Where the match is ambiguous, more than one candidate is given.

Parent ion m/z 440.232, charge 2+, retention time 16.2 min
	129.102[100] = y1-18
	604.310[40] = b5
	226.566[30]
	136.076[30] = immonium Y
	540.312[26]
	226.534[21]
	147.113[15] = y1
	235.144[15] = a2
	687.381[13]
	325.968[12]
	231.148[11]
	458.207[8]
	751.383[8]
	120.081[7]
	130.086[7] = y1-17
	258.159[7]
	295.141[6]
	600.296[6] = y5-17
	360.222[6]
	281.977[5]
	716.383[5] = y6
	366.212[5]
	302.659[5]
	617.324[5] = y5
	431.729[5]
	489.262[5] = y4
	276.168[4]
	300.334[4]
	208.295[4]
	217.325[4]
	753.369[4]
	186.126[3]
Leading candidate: YVQVNEK
P(correct): 98%
Molecular formula: C39H62N10O13
Calculated monoisotopic mass: 878.4498 Da
Explained intensity: 54%
Bond coverage: 5 of 6
Precursor neutral mass: 878.449 Da

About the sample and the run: Source species: Fervidobacterium pennivorans DSM 9078. Proteins were cut into peptides with trypsin. The mass spectrometer used for acquisition was Orbitrap Exploris 480.